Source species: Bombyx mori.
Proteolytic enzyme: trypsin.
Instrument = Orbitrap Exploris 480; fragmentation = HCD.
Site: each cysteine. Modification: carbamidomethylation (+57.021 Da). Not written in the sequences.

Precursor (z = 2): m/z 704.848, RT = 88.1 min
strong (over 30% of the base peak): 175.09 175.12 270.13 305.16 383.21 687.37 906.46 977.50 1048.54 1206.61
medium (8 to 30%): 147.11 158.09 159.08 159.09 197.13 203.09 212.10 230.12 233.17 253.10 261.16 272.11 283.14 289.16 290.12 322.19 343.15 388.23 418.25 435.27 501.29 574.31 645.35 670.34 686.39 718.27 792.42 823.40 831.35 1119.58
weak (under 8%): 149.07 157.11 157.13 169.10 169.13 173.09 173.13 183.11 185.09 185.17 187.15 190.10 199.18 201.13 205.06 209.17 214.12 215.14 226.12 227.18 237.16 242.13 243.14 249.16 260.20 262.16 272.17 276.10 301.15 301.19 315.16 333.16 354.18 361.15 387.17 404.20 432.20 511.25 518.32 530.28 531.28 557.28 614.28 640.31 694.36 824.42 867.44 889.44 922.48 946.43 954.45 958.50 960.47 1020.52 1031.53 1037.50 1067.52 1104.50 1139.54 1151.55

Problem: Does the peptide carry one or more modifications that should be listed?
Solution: Negative.

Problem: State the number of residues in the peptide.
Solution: 13 residues long.

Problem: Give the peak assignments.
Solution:
175.12 → y1
289.16 → y2
388.23 → y3
574.31 → y4
645.35 → y5
792.42 → y6
906.46 → y7
977.50 → y8
1048.54 → y9
1119.58 → y10
1206.61 → y11
203.09 → b2
290.12 → b3
361.15 → b4
432.20 → b5
157.11 → y1-H2O
158.09 → y1-NH3
557.28 → y4-NH3
889.44 → y7-NH3
960.47 → y8-NH3
272.11 → b3-H2O
343.15 → b4-H2O
175.09 → a2
159.08 → internal-SA
212.10 → internal-SAA-H2O
214.12 → internal-VN
230.12 → internal-SAA
301.15 → internal-SAAA
333.16 → internal-ANF
404.20 → internal-AANF
159.09 → immonium W

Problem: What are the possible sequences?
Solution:
#1 AMSAAANFAWVNR | 0.99